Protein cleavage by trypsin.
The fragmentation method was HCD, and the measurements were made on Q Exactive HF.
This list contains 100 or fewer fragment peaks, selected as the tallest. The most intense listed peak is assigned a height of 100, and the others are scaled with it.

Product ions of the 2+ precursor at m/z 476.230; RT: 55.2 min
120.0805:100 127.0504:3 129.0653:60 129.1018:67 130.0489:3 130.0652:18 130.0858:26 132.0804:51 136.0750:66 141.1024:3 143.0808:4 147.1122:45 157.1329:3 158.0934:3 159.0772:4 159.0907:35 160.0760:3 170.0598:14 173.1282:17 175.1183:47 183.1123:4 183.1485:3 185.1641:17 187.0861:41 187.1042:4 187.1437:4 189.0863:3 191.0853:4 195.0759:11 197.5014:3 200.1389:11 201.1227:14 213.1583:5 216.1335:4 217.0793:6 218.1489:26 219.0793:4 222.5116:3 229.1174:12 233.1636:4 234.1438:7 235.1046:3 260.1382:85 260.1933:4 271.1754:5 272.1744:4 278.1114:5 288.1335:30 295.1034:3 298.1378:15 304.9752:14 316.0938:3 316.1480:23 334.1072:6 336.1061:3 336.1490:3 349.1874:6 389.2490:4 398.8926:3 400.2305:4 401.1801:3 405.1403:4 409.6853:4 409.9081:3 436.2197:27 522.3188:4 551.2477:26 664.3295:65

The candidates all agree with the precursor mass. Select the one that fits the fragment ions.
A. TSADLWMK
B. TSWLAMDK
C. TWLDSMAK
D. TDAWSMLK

It is C, TWLDSMAK. The b and y ions that match come to 2 for A, 2 for B, 7 for C and 3 for D.

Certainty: very high
Assigned peaks: 129.1018 y1-H2O+ | 130.0858 y1-NH3+ | 147.1122 y1+ | 159.0907 imm(W) | 200.1389 y2-H2O+ | 201.1227 y2-NH3+ | 218.1489 y2+ | 260.1382 a2+ | 288.1335 b2+ | 298.1378 int LDS-H2O | 316.0938 int DSM-H2O | 316.1480 int LDS | 334.1072 int DSM | 349.1874 y3+ | 405.1403 int DSMA | 436.2197 y4+ | 551.2477 y5+ | 664.3295 y6+